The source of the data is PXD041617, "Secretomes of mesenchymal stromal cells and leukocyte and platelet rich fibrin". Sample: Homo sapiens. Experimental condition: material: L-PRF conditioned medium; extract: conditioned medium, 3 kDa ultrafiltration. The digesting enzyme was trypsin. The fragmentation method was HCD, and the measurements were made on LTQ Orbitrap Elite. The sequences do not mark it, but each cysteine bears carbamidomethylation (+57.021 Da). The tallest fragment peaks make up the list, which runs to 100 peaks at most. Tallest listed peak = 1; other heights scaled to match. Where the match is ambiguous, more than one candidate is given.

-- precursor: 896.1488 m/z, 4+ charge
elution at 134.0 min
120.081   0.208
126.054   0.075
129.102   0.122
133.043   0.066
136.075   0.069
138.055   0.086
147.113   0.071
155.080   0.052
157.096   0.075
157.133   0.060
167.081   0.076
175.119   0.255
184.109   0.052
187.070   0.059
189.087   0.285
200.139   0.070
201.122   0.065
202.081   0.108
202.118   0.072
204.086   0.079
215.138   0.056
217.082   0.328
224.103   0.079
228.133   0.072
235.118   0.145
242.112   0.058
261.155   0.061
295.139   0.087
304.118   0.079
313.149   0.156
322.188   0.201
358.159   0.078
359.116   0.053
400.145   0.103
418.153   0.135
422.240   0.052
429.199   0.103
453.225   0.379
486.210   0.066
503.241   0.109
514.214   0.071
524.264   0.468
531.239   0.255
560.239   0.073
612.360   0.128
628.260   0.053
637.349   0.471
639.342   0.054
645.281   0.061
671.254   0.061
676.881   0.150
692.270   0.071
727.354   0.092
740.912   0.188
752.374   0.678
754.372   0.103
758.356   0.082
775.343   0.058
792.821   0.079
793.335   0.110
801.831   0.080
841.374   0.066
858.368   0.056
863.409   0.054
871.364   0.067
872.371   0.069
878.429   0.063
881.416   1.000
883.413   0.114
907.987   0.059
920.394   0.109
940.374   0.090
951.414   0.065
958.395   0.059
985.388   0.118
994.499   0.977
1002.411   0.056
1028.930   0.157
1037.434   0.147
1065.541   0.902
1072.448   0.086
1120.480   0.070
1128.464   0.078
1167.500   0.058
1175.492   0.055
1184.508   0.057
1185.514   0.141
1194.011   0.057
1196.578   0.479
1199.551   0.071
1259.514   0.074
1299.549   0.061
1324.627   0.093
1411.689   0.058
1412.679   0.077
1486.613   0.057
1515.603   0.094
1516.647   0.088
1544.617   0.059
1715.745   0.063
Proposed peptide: SESNINLCGSHCGVSIGEDGPSQMALEDLAMFR [very high]
Error: -0.8 ppm; Matched intensity: 71%; Backbone bonds with an ion: 23 of 32; From protein: Transketolase (TKT, P29401); Measured neutral mass: 3580.566 Da; Cleavage: one end was not made by the enzyme
Peak annotations: y_7 881.42; y_8 994.50; y_9 1065.54; y_6 752.37; y_10 1196.58; y_5 637.35; y_4 524.26; y_3 453.23; b_2 217.08; a_2 189.09; y_1 175.12; b_5 531.24; imm. F 120.08; y_2 322.19; b_20-NH3^2 1028.93; internal PSQ 313.15; b_20^2 1037.43; b_4 418.15; internal GV-CO 129.10; internal SN 202.08; b_4-H2O 400.15; internal ALED 429.20; b_14 1515.60; y_11 1324.63; internal PSQ-H2O 295.14; b_7 758.36; b_15^2 801.83; b_15-H2O^2 792.82; internal GPS-H2O 224.10; b_3 304.12; internal LED 358.16; internal GV 157.10; internal NI 228.13; b_5-NH3 514.21; internal NI-CO 200.14; b_22-H2O^2 1120.48; imm. C(cam) 133.04; internal SI 201.12; b_18^2 951.41; b_16 1715.75; b_6 645.28; internal GE 187.07; b_9-NH3 958.40; y_12 1411.69; internal GPS 242.11; b_23-H2O^2 1184.51; b_16^2 858.37; y_7-H2O 863.41; b_6-NH3 628.26; internal GEDG 359.12; internal GP 155.08